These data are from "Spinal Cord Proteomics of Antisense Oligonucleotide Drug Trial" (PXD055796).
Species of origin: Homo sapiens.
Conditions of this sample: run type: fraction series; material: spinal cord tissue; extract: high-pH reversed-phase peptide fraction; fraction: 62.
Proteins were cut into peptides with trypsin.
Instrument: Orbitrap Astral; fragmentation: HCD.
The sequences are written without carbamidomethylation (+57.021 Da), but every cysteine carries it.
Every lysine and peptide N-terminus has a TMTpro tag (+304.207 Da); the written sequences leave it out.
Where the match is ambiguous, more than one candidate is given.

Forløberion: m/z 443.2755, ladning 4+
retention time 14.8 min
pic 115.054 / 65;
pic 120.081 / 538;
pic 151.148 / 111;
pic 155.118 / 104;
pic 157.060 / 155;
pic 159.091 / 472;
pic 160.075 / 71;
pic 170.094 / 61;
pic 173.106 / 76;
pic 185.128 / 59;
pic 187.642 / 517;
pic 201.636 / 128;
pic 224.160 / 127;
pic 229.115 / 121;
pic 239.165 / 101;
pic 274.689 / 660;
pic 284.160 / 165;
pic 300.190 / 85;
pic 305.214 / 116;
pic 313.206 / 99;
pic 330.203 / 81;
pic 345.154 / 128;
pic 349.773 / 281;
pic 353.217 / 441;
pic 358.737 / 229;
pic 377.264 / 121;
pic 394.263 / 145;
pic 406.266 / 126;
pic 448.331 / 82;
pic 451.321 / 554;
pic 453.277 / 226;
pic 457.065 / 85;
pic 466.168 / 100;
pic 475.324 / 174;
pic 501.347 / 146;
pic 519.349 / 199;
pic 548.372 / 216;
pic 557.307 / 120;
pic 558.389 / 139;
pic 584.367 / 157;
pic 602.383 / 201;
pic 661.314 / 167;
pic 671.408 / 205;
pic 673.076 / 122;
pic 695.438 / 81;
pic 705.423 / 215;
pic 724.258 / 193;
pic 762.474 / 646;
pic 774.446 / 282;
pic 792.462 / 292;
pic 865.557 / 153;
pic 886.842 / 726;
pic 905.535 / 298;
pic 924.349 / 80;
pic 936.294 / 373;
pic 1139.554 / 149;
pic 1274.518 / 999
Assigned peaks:
mz,ion
451.321,y1 +K
548.372,y2 +P
274.689,y2²⁺
695.438,y3 +F
865.557,y5 +VA
406.266,b1 +T
519.349,b2 +L
705.423,b3 +W
792.462,b4 +S
905.535,b5 +L
774.446,b4-H2O
300.190,SLV internal
120.081,immonium F
159.091,immonium W
305.214,tag ion
Candidates, best first:
1. TLWSLVAFPK - firm, 99%
Modifications: only the fixed ones; Formula: C74[13C]14H138N14[15N]4O19; Matched intensity: 34%; Bond coverage: 8 of 9; From protein: Cullin-5 (CUL5, Q93034); Protein positions: 633-642; Protein's organism: Homo sapiens; Measured neutral mass: 1769.073 Da